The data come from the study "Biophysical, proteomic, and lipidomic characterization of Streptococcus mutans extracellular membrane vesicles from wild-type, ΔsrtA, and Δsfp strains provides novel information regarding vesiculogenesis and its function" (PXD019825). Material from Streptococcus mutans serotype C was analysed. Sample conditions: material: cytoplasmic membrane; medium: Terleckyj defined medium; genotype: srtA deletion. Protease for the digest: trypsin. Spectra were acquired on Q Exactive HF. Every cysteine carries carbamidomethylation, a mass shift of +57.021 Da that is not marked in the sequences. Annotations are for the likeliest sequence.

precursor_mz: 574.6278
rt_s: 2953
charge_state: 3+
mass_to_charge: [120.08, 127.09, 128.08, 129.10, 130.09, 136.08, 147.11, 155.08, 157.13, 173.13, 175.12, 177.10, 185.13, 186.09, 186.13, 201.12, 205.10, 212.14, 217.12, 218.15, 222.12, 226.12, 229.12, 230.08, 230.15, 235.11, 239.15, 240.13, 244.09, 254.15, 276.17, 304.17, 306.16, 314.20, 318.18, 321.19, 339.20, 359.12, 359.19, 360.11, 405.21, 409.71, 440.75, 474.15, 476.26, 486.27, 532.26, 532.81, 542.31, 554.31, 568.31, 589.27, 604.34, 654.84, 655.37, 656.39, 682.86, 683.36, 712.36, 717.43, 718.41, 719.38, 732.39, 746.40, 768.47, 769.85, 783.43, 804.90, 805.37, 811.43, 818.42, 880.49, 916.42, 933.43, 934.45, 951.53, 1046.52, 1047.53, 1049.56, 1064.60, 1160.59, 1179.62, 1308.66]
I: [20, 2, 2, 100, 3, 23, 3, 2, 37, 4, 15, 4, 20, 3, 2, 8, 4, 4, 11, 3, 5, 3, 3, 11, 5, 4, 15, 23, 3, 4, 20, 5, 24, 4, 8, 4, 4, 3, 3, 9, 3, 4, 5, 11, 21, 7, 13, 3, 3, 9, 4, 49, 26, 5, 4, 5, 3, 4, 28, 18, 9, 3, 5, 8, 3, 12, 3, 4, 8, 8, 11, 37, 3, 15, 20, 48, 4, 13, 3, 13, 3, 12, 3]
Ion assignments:
ion	m/z
y(1)	175.12
y(2)	276.17
y(3)	405.21
y(4)	476.26
y(5)	604.34
y(6)	717.43
y(7)	880.49
y(7)^2	440.75
y(8)	951.53
y(9)	1064.60
y(9)^2	532.81
y(10)	1179.62
y(11)	1308.66
y(11)^2	654.84
y(12)^2	712.36
y(14)^2	804.90
b(2)	185.13
a(2)	157.13
int NDE	359.12
int DED	360.11
int NDED	474.15
imm(Y)	136.08
Proposed sequence: LANDEDIAYIKAETR [confident]
Molecular formula: C74H120N20O27
Theoretical neutral mass: 1720.8632 Da
Bonds covered: 14 of 14
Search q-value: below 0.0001
Taxon: Streptococcus mutans